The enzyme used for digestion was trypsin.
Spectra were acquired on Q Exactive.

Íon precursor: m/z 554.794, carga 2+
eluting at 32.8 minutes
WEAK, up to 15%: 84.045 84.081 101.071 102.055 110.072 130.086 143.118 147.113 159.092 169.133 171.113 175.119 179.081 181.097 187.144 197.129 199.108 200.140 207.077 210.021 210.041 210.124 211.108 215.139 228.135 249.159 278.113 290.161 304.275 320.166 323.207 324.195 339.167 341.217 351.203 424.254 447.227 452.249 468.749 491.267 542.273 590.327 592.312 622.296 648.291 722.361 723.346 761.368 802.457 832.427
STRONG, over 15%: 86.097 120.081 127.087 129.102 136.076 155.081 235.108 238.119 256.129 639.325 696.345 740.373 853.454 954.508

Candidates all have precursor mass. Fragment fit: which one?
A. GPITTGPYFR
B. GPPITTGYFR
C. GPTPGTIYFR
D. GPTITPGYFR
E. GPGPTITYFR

The answer is D, GPTITPGYFR. In terms of matched b and y ions, the counts are 6 for A, 4 for B, 5 for C, 9 for D and 3 for E.

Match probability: 99%
Fragment assignments: immonium L/I = 86.097, immonium F = 120.081, a2 = 127.087, immonium Y = 136.076, b2 = 155.081, internal PT-CO = 171.113, y1 = 175.119, internal PT-H2O = 181.097, internal TI-CO = 187.144, internal TI-H2O = 197.129, internal PT = 199.108, internal TI = 215.139, a3 = 228.135, b3-H2O = 238.119, b3 = 256.129, y5++ = 320.166, b4-H2O = 351.203, b5-H2O = 452.249, y8-H2O++ = 468.749, y4 = 542.273, y5-NH3 = 622.296, y5 = 639.325, y6-H2O = 722.361, y6-NH3 = 723.346, y6 = 740.373, y7 = 853.454, y8 = 954.508